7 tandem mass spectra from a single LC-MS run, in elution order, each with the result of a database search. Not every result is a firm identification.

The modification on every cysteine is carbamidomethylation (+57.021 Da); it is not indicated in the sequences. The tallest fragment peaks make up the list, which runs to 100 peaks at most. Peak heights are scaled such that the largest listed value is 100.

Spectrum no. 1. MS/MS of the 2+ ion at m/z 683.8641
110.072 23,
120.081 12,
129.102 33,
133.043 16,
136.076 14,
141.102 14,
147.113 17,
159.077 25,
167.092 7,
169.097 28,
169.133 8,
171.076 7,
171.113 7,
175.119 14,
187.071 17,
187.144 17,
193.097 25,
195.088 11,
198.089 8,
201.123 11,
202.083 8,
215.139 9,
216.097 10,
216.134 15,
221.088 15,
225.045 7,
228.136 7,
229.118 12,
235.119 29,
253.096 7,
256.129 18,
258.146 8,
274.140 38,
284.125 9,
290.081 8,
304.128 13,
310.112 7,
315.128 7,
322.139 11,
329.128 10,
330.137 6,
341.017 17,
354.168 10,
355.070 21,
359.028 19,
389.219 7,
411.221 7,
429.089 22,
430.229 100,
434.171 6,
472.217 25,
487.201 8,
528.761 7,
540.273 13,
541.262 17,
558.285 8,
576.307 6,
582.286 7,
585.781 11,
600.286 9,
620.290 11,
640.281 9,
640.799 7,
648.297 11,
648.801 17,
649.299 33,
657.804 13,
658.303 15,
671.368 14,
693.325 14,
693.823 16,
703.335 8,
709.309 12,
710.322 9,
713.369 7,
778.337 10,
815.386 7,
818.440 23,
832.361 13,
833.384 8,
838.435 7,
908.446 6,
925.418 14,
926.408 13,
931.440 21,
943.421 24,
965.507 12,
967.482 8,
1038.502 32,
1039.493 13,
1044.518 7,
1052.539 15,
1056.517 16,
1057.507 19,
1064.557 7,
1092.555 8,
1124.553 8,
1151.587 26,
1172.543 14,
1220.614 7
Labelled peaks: 129.102 is y1-H2O | 147.113 is y1 | 216.134 is b2 | 258.146 is y2-NH3 | 354.168 is y6-H2O++ | 576.307 is y10++ | 838.435 is y7 | 908.446 is b8 | 967.482 is y8 | 1038.502 is y9 | 1064.557 is a10 | 1092.555 is b10 | 1151.587 is y10 | 1220.614 is b11
Possible sequences:
1. SKLAELEDALQK with a sodium ion in place of a proton (+21.982 Da); the site is not settled (tentative)

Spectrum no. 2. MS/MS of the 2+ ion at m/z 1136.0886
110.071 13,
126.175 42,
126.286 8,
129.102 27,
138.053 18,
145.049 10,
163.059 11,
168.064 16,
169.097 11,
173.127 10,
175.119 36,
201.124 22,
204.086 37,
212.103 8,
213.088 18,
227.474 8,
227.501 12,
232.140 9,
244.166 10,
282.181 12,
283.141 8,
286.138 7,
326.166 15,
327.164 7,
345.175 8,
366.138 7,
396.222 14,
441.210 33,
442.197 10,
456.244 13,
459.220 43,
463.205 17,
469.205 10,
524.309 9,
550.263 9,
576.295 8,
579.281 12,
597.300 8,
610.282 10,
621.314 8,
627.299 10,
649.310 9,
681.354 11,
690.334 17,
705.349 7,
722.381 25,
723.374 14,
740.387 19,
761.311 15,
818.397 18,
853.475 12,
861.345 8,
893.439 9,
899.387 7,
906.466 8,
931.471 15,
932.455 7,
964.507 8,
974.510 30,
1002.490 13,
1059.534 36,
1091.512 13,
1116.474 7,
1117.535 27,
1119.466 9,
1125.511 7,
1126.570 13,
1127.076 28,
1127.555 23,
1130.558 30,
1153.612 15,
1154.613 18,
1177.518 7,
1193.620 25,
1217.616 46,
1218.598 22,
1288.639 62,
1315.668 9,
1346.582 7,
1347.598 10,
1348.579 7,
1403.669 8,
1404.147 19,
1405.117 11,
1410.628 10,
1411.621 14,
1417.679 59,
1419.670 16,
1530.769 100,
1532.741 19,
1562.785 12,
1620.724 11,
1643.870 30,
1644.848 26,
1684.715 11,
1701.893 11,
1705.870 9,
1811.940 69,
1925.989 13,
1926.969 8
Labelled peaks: 169.097 is internal PA | 175.119 is y1 | 212.103 is internal NP | 232.140 is y2 | 282.181 is internal PAI | 283.141 is internal NPA | 327.164 is b3-H2O | 345.175 is b3 | 396.222 is internal NPAI | 441.210 is b4-H2O | 442.197 is b4-NH3 | 459.220 is b4 | 463.205 is y4 | 524.309 is internal PAILE | 576.295 is y5 | 597.300 is b12-H2O++ | 610.282 is b6-NH3 | 627.299 is b6 | 690.334 is y6 | 722.381 is b7-H2O | 723.374 is b7-NH3 | 740.387 is b7 | 818.397 is y7 | 853.475 is b8 | 906.466 is y18++ | 931.471 is y8 | 964.507 is b9-H2O | 1059.534 is y10 | 1126.570 is p-H2O++ | 1127.076 is p-NH3++ | 1130.558 is y11 | 1193.620 is b12-H2O | 1217.616 is y12 | 1288.639 is y13 | 1417.679 is y14 | 1530.769 is y15 | 1643.870 is y16 | 1811.940 is y18 | 1925.989 is y19
Possible sequences:
1. ESKNPAILEASAGAIQNLCAGR picked at isotope +1 (confident)
Mods: only the fixed ones
Organism: Bos taurus

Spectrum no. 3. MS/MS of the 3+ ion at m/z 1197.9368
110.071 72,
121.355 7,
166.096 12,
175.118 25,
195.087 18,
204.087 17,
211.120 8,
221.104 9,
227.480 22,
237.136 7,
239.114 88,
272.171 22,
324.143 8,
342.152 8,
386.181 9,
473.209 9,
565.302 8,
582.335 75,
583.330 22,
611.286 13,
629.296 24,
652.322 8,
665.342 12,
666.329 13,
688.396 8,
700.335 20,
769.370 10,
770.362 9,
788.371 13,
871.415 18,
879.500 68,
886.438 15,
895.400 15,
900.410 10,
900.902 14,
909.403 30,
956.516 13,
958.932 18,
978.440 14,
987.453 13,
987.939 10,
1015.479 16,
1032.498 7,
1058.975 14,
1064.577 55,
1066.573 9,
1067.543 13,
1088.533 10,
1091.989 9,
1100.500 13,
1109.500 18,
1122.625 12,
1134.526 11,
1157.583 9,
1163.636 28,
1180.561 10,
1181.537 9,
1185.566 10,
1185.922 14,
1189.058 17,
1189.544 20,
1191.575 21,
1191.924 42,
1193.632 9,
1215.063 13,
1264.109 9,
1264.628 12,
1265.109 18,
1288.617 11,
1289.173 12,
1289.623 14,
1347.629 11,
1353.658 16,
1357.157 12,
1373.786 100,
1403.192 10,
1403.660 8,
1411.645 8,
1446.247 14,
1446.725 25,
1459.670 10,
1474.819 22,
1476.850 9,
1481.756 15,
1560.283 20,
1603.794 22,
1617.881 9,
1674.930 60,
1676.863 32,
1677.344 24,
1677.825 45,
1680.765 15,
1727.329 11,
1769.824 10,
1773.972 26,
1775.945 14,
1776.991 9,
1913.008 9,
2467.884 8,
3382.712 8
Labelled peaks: no ion series assigned
Possible sequences: no confident match

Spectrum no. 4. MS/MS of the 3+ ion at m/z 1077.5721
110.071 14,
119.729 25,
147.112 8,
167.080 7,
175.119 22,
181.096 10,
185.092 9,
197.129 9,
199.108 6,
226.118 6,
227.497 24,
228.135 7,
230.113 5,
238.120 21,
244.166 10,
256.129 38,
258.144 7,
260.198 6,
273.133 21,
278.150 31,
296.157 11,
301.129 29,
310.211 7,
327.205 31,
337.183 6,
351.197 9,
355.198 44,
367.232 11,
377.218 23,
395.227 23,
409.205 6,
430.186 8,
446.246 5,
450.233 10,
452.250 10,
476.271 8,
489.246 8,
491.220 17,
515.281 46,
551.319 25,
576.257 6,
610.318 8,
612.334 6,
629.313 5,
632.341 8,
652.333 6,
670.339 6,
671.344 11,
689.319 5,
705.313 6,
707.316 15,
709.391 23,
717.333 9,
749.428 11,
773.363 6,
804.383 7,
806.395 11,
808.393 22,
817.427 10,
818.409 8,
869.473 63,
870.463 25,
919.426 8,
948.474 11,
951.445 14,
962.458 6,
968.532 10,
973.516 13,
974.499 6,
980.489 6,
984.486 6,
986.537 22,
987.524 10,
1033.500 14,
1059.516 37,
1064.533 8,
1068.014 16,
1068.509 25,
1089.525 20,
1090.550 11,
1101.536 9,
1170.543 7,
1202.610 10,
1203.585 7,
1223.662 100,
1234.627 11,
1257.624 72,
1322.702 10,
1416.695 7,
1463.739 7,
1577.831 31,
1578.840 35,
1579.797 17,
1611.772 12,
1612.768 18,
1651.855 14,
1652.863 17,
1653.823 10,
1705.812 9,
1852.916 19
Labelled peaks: 147.112 is y1 | 197.129 is b2 | 238.120 is internal PSA-H2O | 244.166 is y2 | 256.129 is internal PSA | 258.144 is y5++ | 278.150 is internal PPT-H2O | 296.157 is internal PPT | 327.205 is a4 | 337.183 is b4-H2O | 355.198 is b4 | 395.227 is internal PPTV | 450.233 is internal PPSPA | 452.250 is b5 | 515.281 is y5 | 551.319 is b6 | 612.334 is y13++ | 808.393 is b8 | 869.473 is y9 | 968.532 is y10 | 984.486 is b10-H2O | 986.537 is y21++ | 1089.525 is b11 | 1223.662 is y13 | 1257.624 is b13 | 1577.831 is y17 | 1578.840 is y17 13C | 1651.855 is b17 | 1652.863 is b17 13C
Possible sequences:
1. VPSAPVPCPPSPAPPTVPSAVPSAVPSAVPSSPK picked at isotope +2 (fairly confident)
Mods: only the fixed ones
Organism: Bos taurus

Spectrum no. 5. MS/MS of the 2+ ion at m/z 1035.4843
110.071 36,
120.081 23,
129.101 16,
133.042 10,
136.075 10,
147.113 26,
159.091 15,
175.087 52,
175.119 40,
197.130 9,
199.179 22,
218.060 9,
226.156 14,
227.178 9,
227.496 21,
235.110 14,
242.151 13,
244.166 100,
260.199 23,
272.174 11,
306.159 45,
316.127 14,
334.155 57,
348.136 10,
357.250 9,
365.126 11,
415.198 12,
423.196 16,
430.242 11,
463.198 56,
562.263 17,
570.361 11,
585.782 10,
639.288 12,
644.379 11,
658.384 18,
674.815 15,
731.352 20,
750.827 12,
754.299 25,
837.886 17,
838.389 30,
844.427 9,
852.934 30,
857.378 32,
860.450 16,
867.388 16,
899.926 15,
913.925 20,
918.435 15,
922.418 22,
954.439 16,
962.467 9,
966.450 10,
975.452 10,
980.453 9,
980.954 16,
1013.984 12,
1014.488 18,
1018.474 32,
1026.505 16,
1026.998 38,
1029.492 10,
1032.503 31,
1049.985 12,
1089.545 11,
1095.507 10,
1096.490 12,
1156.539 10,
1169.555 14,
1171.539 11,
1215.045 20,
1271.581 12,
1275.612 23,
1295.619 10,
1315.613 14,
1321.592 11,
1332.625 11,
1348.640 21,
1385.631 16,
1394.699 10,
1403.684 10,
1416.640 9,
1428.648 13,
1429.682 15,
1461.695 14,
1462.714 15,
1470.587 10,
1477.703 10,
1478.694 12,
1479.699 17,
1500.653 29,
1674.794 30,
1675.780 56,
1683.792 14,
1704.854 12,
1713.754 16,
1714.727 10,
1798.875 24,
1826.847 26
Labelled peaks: 120.081 is imm. F | 147.113 is y1 | 199.179 is a2 | 227.178 is b2 | 260.199 is y2 | 731.352 is y12-H2O++ | 922.418 is y15++ | 1026.505 is p-H2O++ | 1026.998 is p-NH3++ | 1348.640 is y11 | 1461.695 is y12-H2O | 1470.587 is b12 | 1479.699 is y12 | 1683.792 is y14
Possible sequences:
1. LICGFMDDCKN[+0.9840]DINILK (tentative)

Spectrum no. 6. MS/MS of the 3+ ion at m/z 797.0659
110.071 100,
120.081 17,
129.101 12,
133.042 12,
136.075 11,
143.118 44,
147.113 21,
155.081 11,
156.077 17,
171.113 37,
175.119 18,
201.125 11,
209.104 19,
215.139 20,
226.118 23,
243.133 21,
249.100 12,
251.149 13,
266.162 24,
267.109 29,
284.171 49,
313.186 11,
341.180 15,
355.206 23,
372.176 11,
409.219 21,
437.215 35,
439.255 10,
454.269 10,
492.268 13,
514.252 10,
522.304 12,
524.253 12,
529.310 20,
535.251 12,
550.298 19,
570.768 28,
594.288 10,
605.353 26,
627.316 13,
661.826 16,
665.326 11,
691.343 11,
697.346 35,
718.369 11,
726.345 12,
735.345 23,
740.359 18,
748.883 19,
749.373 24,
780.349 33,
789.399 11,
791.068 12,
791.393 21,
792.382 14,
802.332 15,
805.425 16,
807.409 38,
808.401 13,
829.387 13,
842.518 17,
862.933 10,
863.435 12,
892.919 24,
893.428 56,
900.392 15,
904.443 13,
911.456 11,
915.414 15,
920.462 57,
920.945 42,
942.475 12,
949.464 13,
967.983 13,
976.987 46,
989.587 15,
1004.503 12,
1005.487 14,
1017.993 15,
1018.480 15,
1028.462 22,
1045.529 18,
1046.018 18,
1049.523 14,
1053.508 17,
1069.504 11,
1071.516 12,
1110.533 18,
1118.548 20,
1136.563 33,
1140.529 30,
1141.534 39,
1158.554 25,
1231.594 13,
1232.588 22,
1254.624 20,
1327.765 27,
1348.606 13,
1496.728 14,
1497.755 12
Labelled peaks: no ion series assigned
Possible sequences: unknown

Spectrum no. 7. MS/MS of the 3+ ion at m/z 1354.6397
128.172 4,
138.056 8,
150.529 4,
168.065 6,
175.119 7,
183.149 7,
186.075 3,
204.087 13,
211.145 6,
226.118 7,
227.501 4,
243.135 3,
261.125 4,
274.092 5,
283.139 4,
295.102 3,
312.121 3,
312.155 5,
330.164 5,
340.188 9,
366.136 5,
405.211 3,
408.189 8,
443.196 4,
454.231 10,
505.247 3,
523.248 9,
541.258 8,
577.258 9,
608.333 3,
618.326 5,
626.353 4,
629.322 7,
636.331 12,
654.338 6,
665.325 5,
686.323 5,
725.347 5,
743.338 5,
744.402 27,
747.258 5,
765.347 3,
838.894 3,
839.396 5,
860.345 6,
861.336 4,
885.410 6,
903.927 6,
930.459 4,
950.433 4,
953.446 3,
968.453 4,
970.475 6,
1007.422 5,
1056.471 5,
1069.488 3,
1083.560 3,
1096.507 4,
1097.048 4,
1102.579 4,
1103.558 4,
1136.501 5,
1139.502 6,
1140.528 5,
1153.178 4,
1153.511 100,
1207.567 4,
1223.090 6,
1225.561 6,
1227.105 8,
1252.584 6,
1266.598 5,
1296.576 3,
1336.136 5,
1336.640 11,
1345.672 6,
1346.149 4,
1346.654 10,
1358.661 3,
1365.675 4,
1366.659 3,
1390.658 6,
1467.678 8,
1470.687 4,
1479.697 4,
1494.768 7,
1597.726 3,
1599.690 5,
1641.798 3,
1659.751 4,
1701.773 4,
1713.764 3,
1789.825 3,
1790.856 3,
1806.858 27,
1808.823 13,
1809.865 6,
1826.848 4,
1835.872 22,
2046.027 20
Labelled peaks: 226.118 is internal PGA | 243.135 is b2 | 283.139 is internal PQG | 312.155 is b3-H2O | 330.164 is b3 | 340.188 is internal PLE | 443.196 is y7++ | 454.231 is internal PLEN | 541.258 is internal PLENS | 577.258 is y10++ | 686.323 is b6 | 725.347 is y13-H2O++ | 743.338 is b7 | 885.410 is y7 | 903.927 is y16++ | 950.433 is b10-H2O | 953.446 is y17++ | 968.453 is b10 | 1056.471 is y9 | 1096.507 is b12 | 1136.501 is y10-NH3 | 1153.511 is y10 | 1225.561 is b13 | 1266.598 is y11 | 1365.675 is y25-H2O++ | 1467.678 is y13 | 1599.690 is b17 | 1789.825 is y16-NH3 | 1806.858 is y16 | 1808.823 is b19-NH3
Possible sequences:
1. ELSMPQGPGAGAESTGEIINNTVPLENSIPGNCCSALFK picked at isotope +2 (tentative)
2. ELSMPQGPGAGAESTGEIINN[+0.9840]TVPLENSIPGNCCSALFK picked at isotope +1 (doubtful)
3. ELSMPQGPGAGAESTGEIIN[+0.9840]NTVPLENSIPGNCCSALFK picked at isotope +1 (doubtful)
Either deamidation, or the instrument picked a heavier isotope.
Organism: Bos taurus

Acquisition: Species: Bos taurus. Sample details: strain: Holstein; material: rumen epithelium. Enzyme: trypsin. Measured on Q Exactive HF (HCD).